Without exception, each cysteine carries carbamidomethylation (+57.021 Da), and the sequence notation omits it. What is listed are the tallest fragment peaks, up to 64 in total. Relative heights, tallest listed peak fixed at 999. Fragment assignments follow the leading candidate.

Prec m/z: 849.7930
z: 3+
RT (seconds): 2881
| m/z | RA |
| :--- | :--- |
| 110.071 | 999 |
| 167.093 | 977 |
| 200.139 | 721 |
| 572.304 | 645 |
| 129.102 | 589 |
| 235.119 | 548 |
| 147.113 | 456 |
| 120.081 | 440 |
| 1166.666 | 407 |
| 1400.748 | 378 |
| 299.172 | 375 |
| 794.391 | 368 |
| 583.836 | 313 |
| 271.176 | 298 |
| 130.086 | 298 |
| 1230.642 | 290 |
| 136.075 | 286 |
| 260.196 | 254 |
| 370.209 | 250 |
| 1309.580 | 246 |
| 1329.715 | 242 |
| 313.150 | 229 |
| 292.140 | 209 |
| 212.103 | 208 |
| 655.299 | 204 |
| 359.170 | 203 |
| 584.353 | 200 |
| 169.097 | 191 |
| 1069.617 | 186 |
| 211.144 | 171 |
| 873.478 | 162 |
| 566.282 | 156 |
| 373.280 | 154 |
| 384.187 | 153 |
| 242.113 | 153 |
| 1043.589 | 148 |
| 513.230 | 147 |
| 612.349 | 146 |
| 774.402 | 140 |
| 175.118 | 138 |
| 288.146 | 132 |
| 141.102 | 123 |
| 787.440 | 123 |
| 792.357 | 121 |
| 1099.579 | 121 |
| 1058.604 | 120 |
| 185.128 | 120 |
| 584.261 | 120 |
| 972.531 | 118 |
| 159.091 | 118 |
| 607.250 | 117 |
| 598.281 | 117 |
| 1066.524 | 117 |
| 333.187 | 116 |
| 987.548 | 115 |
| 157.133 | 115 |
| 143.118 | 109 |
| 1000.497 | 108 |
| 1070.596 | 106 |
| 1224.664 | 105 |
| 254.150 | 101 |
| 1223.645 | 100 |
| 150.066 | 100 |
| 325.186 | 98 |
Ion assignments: 147.11 is y1, 260.20 is y2, 373.28 is y3, 1099.58 is b12, 129.10 is y1-H2O, 130.09 is y1-NH3, 143.12 is a2, 120.08 is immonium F
Top candidate: AVFGDLPLGAGTVEKFQLQSDLLK selected as M+1
Match confidence: doubtful, 35%
Alternatives: none of these (leaning, 65%)
Precursor neutral mass: 2546.357 Da (M+1 peak)

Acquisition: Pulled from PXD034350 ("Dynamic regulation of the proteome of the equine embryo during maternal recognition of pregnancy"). The sample was taken from Equus caballus. Embryo samples concentrated on 10K Amicon filters, short SDS-PAGE, in-gel reduction, alkylation, LysC and trypsin digestion; nano-LC on a 50 cm C18 EasySpray column coupled to a Q Exactive HF-X, data-dependent acquisition, MaxQuant analysis. Sample conditions: material: embryo (conceptus). Proteolytic enzyme: trypsin. Tandem mass spectra were obtained by HCD.